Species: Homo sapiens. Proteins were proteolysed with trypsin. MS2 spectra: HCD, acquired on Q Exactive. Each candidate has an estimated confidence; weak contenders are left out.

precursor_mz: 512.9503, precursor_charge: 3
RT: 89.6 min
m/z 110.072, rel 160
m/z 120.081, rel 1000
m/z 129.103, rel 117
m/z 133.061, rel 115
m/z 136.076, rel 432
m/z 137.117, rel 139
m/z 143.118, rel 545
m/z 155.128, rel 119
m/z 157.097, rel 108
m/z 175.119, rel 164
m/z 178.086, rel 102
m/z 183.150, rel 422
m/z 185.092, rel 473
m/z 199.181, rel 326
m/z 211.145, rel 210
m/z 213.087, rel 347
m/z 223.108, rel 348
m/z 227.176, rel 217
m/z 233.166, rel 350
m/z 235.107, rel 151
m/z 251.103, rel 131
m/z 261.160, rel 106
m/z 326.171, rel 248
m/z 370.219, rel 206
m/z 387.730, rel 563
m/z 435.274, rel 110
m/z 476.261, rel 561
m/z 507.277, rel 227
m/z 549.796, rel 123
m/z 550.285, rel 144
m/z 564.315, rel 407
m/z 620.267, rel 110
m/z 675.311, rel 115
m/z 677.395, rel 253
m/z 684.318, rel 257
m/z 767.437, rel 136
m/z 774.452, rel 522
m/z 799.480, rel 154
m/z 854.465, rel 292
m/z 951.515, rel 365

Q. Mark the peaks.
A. 110.072 is immonium H, 120.081 is immonium F, 137.117 is y1-H2O, 155.128 is y1, 185.092 is a2, 213.087 is b2, 326.171 is b3, 370.219 is y3, 476.261 is y8^2, 507.277 is y4, 549.796 is y9^2, 767.437 is y6, 854.465 is y7, 951.515 is y8

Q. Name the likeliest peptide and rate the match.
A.
1) DPILFPSFIHSQK[Label:13C(6)15N(2)], probability 0.99

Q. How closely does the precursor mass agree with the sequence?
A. The m/z calculates to 512.9482, so the error is +4.1 ppm.

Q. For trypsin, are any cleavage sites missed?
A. None were missed.